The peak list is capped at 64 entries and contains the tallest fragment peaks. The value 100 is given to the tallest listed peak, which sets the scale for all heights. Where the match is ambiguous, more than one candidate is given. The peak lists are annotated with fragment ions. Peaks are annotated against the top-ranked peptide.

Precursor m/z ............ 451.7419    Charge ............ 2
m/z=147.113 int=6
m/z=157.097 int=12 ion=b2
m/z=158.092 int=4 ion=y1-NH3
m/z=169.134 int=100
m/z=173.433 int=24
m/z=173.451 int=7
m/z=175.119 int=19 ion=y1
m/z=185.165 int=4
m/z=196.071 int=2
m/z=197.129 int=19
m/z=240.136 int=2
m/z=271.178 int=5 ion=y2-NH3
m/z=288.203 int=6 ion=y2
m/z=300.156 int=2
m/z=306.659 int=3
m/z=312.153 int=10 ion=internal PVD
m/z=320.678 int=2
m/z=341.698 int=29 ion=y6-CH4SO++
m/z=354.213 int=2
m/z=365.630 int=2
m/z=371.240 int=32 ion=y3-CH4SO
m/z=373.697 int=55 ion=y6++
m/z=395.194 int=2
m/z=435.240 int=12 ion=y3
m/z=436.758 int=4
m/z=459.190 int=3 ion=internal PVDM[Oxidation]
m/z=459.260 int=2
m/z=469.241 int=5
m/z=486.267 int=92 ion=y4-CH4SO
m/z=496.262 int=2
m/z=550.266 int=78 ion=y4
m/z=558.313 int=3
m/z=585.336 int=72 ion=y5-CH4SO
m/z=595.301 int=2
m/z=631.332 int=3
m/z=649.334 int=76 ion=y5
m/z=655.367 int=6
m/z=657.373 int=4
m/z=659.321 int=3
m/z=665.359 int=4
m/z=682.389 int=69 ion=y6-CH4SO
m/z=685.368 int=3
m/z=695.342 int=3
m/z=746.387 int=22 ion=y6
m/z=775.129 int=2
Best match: GVPVDM[Oxidation]LR
Reliability: almost certain
PTMs: oxidation on M6
Formula: C38H67N11O12S
Calculated monoisotopic mass: 901.4691 Da
Explained intensity: 73%
Bond coverage: 6 of 7
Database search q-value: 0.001
Source protein: Fructose-1,6-bisphosphate aldolase (fba, Q188J1)
Taxon: Clostridioides difficile
Precursor neutral mass: 901.469 Da
Residues whose order the peaks leave open: G1-V2

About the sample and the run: The sample analysed here came from Clostridioides difficile 630. Sample conditions: strain: 630; material: cell lysate; extract: RNA-bait pull-down eluate (streptavidin beads). Enzyme used for proteolysis: trypsin. Setup: Orbitrap Fusion, HCD.